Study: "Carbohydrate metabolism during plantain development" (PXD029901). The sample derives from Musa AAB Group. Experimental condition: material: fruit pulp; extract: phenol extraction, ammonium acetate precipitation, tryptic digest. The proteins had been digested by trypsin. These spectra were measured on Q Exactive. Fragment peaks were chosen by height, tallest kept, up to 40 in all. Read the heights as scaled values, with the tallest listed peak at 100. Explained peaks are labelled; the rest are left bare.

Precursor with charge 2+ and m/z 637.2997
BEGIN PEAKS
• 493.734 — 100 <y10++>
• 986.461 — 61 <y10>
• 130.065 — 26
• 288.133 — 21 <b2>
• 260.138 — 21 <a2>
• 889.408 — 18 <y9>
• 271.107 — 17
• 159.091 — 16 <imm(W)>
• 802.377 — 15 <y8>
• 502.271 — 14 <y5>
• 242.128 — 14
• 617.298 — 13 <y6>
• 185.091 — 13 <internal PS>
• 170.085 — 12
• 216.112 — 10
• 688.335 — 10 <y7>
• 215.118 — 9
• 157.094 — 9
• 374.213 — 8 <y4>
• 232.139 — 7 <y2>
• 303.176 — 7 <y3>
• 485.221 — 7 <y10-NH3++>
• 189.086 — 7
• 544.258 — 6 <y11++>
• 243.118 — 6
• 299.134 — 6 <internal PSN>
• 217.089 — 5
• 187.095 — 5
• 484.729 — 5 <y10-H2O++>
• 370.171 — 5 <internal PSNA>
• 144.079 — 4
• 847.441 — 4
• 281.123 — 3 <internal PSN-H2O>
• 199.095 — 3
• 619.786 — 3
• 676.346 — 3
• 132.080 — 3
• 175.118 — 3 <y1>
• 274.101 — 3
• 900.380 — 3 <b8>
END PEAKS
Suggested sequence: WTPSNADQAAGR (0.99)
Mods: none
Molecular formula: C53H80N18O19
Explained intensity: 72%
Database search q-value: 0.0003
Measured neutral mass: 1272.585 Da
Stretches of unproven order: none